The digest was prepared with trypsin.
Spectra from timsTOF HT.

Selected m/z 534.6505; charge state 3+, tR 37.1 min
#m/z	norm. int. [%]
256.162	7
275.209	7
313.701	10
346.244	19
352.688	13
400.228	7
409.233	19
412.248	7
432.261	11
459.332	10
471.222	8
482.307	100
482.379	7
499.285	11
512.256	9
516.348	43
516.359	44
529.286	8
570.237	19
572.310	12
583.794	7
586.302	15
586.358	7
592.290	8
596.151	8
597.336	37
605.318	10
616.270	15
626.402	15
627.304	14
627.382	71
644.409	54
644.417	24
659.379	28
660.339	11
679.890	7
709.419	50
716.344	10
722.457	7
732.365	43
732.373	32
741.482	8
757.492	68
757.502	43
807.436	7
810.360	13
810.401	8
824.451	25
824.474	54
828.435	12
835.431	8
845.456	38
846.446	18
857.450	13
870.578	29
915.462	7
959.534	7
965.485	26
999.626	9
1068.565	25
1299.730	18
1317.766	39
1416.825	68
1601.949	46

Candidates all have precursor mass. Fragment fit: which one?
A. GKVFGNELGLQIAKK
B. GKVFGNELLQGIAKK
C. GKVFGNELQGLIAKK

Option B. Series b and y, matched ions: 13 for A, 15 for B and 13 for C.

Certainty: 0.99
Explained peaks:
275.21  y_2
346.24  y_3
432.26  b_4
459.33  y_4
516.35  y_5
572.31  b_11++
586.30  b_6-NH3
627.38  y_6-NH3
644.41  y_6
659.38  y_12++
732.37  b_7
757.49  y_7
828.44  b_8-NH3
845.46  b_8
870.58  y_8
999.63  y_9
1068.57  b_10-H2O
1299.73  y_12-H2O
1317.77  y_12
1416.83  y_13